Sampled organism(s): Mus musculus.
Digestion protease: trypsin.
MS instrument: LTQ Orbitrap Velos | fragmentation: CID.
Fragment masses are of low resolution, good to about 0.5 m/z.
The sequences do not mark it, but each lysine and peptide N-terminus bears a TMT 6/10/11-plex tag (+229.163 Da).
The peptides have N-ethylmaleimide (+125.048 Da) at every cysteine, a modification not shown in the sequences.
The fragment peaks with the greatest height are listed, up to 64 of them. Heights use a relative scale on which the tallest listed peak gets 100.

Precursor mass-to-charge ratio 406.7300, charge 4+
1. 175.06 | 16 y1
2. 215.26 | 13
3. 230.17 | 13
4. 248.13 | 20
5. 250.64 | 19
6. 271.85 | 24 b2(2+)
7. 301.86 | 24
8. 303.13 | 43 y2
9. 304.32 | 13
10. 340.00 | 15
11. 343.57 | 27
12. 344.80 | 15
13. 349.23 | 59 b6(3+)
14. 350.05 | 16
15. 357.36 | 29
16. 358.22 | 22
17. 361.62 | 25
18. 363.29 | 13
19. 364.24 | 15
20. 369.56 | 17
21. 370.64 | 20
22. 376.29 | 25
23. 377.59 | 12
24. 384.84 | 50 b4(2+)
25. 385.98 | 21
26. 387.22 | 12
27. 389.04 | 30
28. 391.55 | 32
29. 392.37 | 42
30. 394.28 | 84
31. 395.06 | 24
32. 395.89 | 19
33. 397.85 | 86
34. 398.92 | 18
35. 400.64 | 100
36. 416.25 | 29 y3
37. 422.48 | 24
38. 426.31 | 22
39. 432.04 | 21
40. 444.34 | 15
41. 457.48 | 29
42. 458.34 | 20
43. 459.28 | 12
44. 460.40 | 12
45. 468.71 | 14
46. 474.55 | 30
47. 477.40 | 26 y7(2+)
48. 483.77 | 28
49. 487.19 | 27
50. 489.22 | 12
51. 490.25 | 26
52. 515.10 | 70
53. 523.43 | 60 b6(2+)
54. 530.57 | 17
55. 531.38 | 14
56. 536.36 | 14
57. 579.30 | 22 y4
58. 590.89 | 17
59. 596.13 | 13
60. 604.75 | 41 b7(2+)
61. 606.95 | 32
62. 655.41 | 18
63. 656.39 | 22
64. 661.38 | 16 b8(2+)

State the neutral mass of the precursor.
Computed: 1622.891 Da. Method: (m/z − 1.00728) × 4.

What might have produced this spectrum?
RREPYNYLQR 0.99